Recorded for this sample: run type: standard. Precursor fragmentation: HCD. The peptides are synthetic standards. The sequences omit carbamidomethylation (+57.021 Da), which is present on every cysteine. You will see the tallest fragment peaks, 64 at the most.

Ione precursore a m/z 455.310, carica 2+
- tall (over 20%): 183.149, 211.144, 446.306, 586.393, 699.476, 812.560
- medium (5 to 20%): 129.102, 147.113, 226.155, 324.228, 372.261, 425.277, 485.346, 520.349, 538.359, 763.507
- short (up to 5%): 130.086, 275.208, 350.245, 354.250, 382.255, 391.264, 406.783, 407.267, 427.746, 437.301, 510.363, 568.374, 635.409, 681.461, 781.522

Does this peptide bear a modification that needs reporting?
Modifications to report: none.

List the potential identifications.
PLITLPKK (0.99)

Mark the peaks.
147.113  y1
275.208  y2
372.261  y3
485.346  y4
586.393  y5
699.476  y6
350.245  y6^2
812.560  y7
406.783  y7^2
211.144  b2
324.228  b3
425.277  b4
538.359  b5
635.409  b6
763.507  b7
382.255  b7^2
129.102  y1-H2O
130.086  y1-NH3
354.250  y3-H2O
681.461  y6-H2O
407.267  b4-H2O
520.349  b5-H2O
183.149  a2
510.363  a5
446.306  p-H2O^2
226.155  int(PK)

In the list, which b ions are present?
b2, b3, b4, b5, b6 and b7.

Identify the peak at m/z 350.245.
mz=350.245; ion=y6^2; description=the last 6 residues (ITLPKK), charge 2+